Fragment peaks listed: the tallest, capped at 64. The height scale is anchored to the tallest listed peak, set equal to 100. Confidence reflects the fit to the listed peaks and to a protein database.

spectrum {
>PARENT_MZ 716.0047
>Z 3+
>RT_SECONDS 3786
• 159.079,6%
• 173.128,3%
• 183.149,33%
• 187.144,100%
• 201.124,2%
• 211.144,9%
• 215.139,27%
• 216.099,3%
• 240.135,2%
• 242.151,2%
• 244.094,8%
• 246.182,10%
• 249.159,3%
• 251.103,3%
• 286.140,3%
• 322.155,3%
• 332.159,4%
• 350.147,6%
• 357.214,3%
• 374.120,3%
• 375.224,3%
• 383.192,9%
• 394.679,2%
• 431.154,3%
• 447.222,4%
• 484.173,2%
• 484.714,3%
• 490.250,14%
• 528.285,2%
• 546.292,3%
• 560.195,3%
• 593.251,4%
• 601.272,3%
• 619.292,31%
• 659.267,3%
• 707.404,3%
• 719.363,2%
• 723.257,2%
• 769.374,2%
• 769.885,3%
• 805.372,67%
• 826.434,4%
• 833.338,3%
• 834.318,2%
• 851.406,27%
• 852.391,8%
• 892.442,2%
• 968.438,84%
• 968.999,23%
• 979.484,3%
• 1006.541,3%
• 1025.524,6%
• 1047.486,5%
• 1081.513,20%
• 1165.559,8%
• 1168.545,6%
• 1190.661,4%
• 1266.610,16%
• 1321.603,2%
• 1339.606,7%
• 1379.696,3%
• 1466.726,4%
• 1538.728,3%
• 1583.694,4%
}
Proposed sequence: TIYSVNEGNSLYWEDEVK
Probability: 0.99
Not ruled out: n/a
Calculated mass: 2144.9902 Da
Mass error: +1.0 ppm
Cleavages seen: 10 of 17
Taxon: Sordaria macrospora
Precursor neutral mass: 2144.992 Da
Marked peaks: int(SL-CO) at 173.128, a2 at 187.144, int(SL) at 201.124, b2 at 215.139, int(NE-CO) at 216.099, int(NE) at 244.094, y2 at 246.182, int(YS) at 251.103, int(YW-CO) at 322.155, int(YW) at 350.147, y3-H2O at 357.214, int(EDE) at 374.120, y3 at 375.224, y6-NH3++ at 394.679, int(WED) at 431.154, b4-H2O at 447.222, y7++ at 484.714, y4 at 490.250, b5-H2O at 546.292, int(WEDE) at 560.195, y5-H2O at 601.272, y5 at 619.292, y6 at 805.372, y7 at 968.438, b10-H2O at 1047.486, y8 at 1081.513, y9 at 1168.545, y11-H2O at 1321.603, y11 at 1339.606

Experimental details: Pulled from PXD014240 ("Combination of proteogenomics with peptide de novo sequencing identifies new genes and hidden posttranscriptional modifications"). The sample analysed here came from Sordaria macrospora. Sample conditions: strain: R19027 (wild type); genotype: wild type; genome: PRJNA391581; material: mycelium; time: 7 days; medium: BMM liquid medium; method: trypsin digestion, pH 8. Digestion of the proteins employed trypsin.